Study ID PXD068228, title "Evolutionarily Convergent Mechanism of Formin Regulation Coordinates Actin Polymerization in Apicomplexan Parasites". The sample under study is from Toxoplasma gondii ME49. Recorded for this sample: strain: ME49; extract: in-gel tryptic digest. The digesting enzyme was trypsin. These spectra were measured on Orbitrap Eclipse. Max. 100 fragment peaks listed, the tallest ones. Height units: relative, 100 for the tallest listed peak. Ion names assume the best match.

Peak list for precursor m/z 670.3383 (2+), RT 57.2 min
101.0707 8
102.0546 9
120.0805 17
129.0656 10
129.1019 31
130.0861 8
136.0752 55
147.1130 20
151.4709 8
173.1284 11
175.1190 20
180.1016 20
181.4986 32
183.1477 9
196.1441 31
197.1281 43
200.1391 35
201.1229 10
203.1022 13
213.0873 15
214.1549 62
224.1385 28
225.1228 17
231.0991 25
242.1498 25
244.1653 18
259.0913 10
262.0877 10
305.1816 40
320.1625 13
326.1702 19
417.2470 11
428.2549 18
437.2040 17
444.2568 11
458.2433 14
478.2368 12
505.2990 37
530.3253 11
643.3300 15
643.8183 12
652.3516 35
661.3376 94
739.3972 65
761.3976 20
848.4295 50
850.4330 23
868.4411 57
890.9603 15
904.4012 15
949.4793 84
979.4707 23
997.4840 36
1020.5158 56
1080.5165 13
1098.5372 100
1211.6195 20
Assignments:
1098.5372	y10
661.3376	precursor-H2O 2+
739.3972	y7
214.1549	a2
868.4411	y8
305.1816	y3
505.2990	y5
997.4840	y9
129.1019	y1-H2O
224.1385	b2-H2O
242.1498	b2
231.0991	internal TE
979.4707	y9-H2O
850.4330	y8-H2O
1211.6195	y11
147.1130	y1
326.1702	b3-NH3
225.1228	b2-NH3
120.0805	imm. F
213.0873	internal TE-H2O
904.4012	b8-H2O
203.1022	internal TE-CO
1080.5165	y10-H2O
173.1284	internal SL-CO
201.1229	internal SL
259.0913	internal EE
102.0546	imm. E
101.0707	a1
130.0861	y1-NH3
Candidate sequences:
1) QLTEESFSLGTK | 0.99
Mods: none
Monoisotopic mass: 1338.6667 Da
Bonds covered: 8 of 11
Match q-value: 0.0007
Species: Toxoplasma gondii
Stretches of unproven order: S6-F7, S8-L9, G10-T11